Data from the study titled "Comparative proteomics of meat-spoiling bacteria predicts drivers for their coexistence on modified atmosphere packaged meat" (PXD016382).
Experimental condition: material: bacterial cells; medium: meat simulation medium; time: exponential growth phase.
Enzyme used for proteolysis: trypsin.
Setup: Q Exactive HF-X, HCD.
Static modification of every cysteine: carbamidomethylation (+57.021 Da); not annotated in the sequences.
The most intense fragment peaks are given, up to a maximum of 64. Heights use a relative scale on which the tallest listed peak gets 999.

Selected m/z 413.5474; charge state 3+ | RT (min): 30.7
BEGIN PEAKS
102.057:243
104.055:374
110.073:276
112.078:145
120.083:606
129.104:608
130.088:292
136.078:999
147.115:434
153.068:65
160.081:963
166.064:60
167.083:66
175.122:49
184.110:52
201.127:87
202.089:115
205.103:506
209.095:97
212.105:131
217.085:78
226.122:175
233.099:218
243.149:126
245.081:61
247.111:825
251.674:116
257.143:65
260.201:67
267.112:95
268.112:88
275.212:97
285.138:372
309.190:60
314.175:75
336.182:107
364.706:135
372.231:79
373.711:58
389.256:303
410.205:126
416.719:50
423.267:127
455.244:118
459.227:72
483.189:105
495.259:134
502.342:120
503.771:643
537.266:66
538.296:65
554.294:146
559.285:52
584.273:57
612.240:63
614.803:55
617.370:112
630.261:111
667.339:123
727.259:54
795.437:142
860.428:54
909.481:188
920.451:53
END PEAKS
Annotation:
147.115,y1 +K
260.201,y2 +L
423.267,y3 +Y
538.296,y4 +D
667.339,y5 +E
795.437,y6 +K
909.481,y7 +N
455.244,y7++
503.771,y8++ +P
336.182,y8+++
554.294,y9++ +T
233.099,b2 +MT
129.104,y1-H2O
130.088,y1-NH3
495.259,y8-NH3++
205.103,a2
584.273,internal PNKED
102.057,imm E
104.055,imm M
136.078,imm Y
Matches: {"MTPNKEDYLK": "firm, 99%"}
Elemental formula: C54H87N13O18S | Precursor mass error: +15.4 ppm | Backbone bonds with an ion: 9 of 9 | Residues the ladder does not order: none